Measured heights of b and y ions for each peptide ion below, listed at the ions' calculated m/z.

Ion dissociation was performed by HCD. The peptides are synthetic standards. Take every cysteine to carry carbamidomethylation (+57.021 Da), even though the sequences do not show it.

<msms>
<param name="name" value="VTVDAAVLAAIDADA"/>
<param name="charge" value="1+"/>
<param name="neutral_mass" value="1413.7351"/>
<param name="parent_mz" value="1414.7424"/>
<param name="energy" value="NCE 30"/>
<moz>557.293 656.361 769.445 840.483 911.520</moz>
<rel>100 40 26 43 19</rel>
<label>"b6" "b7" "b8" "b9" "b10"</label>
</msms>

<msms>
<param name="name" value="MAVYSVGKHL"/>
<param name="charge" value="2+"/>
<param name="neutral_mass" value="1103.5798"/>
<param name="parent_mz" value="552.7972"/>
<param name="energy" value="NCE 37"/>
<moz>132.102 203.085 269.161 277.176 302.153 320.692 397.256 402.224 451.758 454.277 487.277 553.346 640.378 803.441 902.509 973.547</moz>
<rel>2 100 72 1 22 2 7 7 1 21 1 14 33 31 9 5</rel>
<label>"y1" "b2" "y2" "y5(2+)" "b3" "y6(2+)" "y3" "y7(2+)" "y8(2+)" "y4" "y9(2+)" "y5" "y6" "y7" "y8" "y9"</label>
</msms>

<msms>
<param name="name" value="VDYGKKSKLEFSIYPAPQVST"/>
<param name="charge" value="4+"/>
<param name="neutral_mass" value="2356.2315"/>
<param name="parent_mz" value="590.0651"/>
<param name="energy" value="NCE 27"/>
<moz>120.066 207.098 215.103 461.582 531.277 553.631 585.982 602.314 609.661 642.012 648.353 691.377 691.869 699.367 717.721 746.732 748.411 753.395 829.943 878.469 906.504 913.988 1019.588 1026.544</moz>
<rel>23 12 6 1 13 3 4 2 3 2 4 2 19 15 1 2 100 2 33 2 6 25 1 9</rel>
<label>"y1" "y2" "b2" "b12(3+)" "y5" "b14(3+)" "b15(3+)" "y6" "b16(3+)" "b17(3+)" "b11(2+)" "b6" "b12(2+)" "y7" "b19(3+)" "b20(3+)" "b13(2+)" "y20(3+)" "b14(2+)" "b15(2+)" "b8" "b16(2+)" "b9" "b18(2+)"</label>
</msms>

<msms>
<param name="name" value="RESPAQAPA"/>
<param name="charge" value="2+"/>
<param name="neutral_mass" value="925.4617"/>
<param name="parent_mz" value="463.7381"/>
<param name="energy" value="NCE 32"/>
<moz>187.108 235.622 258.145 271.140 286.151 335.169 370.688 373.183 541.273 641.325 669.331 740.369</moz>
<rel>100 5 11 6 2 2 3 3 17 6 35 59</rel>
<label>"y2" "b4(2+)" "y3" "b5(2+)" "b2" "b6(2+)" "b7(2+)" "b3" "b5" "y7" "b6" "b7"</label>
</msms>

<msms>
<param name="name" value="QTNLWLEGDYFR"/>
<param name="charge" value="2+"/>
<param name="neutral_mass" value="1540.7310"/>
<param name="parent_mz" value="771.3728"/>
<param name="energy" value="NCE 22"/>
<moz>175.119 230.114 322.187 344.156 457.241 485.251 543.256 599.798 600.278 643.320 656.820 657.299 707.344 756.404 786.342 885.446 899.426 942.468 1057.495 1085.505 1198.589 1312.632 1367.627 1413.680</moz>
<rel>5 21 7 10 30 12 5 2 5 17 2 50 3 11 66 7 100 1 2 86 14 23 1 3</rel>
<label>"y1" "b2" "y2" "b3" "b4" "y3" "y8(2+)" "y9(2+)" "y4" "b5" "y10(2+)" "y5" "y11(2+)" "b6" "y6" "b7" "y7" "b8" "b9" "y8" "y9" "y10" "b11" "y11"</label>
</msms>

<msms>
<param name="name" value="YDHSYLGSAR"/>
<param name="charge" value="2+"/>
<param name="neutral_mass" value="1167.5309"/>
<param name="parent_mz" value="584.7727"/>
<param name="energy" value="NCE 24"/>
<moz>175.119 246.156 279.098 333.188 390.210 416.156 445.728 503.188 503.241 503.294 666.252 666.357 753.389 779.336 836.357 890.448 923.389 994.427 1005.475</moz>
<rel>2 1 3 2 14 19 100 9 20 13 4 19 38 6 1 6 1 1 2</rel>
<label>"y1" "y2" "b2" "y3" "y4" "b3" "y8(2+)" "b4" "y9(2+)" "y5" "b5" "y6" "y7" "b6" "b7" "y8" "b8" "b9" "y9"</label>
</msms>

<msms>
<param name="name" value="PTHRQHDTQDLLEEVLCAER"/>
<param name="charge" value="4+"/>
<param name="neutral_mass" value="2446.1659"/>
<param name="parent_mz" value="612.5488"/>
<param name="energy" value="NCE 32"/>
<moz>175.119 268.118 304.162 324.660 325.158 374.195 375.199 406.187 436.710 481.576 487.234 492.268 524.590 535.229 551.263 559.779 608.776 620.326 648.313 665.318 721.860 747.382 757.385 786.382 788.388 850.903 872.412 876.424 900.437 1005.467 1216.545</moz>
<rel>16 6 6 10 4 1 21 8 1 1 1 1 1 87 7 1 100 1 83 88 42 24 5 55 2 71 6 18 15 13 1</rel>
<label>"y1" "y4(2+)" "y2" "y5(2+)" "b8(3+)" "y6(2+)" "y3" "b10(3+)" "b7(2+)" "b12(3+)" "b8(2+)" "b4" "b13(3+)" "y4" "b9(2+)" "y9(2+)" "b10(2+)" "b5" "y5" "b11(2+)" "b12(2+)" "y6" "b6" "b13(2+)" "y13(2+)" "b14(2+)" "b7" "y7" "b15(2+)" "y8" "b10"</label>
</msms>

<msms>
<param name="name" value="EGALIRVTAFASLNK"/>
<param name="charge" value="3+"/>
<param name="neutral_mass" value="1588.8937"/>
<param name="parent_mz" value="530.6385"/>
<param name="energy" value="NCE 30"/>
<moz>147.113 187.071 258.108 261.156 266.658 340.192 374.240 375.711 426.235 461.272 532.309 553.819 610.362 640.378 665.380 666.904 679.377 702.422 730.933 750.414 851.462 911.531 950.531</moz>
<rel>22 10 10 38 4 16 17 2 2 60 79 63 100 1 2 41 54 24 21 35 10 4 3</rel>
<label>"y1" "b2" "b3" "y2" "y5(2+)" "y6(2+)" "y3" "y7(2+)" "y8(2+)" "y4" "y5" "y10(2+)" "y11(2+)" "b6" "b13(2+)" "y12(2+)" "y6" "y13(2+)" "y14(2+)" "y7" "y8" "b9" "y9"</label>
</msms>

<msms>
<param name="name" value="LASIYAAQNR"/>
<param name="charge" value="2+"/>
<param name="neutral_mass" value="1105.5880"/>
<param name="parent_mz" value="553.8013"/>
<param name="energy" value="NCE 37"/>
<moz>175.119 185.128 272.160 289.162 361.683 385.245 417.220 418.225 488.258 497.259 559.295 722.358 835.442 922.474 993.511</moz>
<rel>10 35 21 4 2 1 11 2 30 1 53 100 15 41 13</rel>
<label>"y1" "b2" "b3" "y2" "y6(2+)" "b4" "y3" "y7(2+)" "y4" "y9(2+)" "y5" "y6" "y7" "y8" "y9"</label>
</msms>

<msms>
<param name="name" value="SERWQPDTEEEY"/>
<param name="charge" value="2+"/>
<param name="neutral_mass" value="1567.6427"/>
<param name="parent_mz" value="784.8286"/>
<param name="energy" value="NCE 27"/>
<moz>182.081 217.082 311.124 373.183 440.166 500.728 559.262 565.249 629.770 687.321 694.292 882.336 899.401 1000.448 1129.491 1258.533 1387.576</moz>
<rel>24 2 6 11 3 3 7 11 9 100 9 28 19 15 29 37 16</rel>
<label>"y1" "b2" "y2" "b3" "y3" "b8(2+)" "b4" "b9(2+)" "b10(2+)" "b5" "b11(2+)" "y7" "b7" "b8" "b9" "b10" "b11"</label>
</msms>

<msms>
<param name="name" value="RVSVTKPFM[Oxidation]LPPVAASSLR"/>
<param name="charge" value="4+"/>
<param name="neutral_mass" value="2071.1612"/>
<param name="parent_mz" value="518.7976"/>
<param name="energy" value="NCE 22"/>
<moz>175.119 231.637 267.156 272.166 288.203 302.674 354.864 375.235 392.558 400.735 424.909 442.277 449.261 457.260 458.274 462.267 490.283 505.803 513.962 531.792 533.304 537.641 543.325 566.652 588.334 604.341 633.357 636.860 703.410 734.921 770.439 800.462 805.958 897.515</moz>
<rel>1 4 11 1 4 17 9 17 22 1 87 2 12 21 4 68 9 1 20 14 59 4 3 2 100 80 1 11 9 78 41 7 5 1</rel>
<label>"y1" "y4(2+)" "y5(2+)" "b5(2+)" "y2" "y6(2+)" "b9(3+)" "y3" "b10(3+)" "y8(2+)" "b11(3+)" "b4" "y9(2+)" "b12(3+)" "b8(2+)" "y4" "b13(3+)" "y10(2+)" "b14(3+)" "b9(2+)" "y5" "b15(3+)" "b5" "b16(3+)" "b10(2+)" "y6" "b18(3+)" "b11(2+)" "y7" "b13(2+)" "b14(2+)" "y8" "b15(2+)" "y9"</label>
</msms>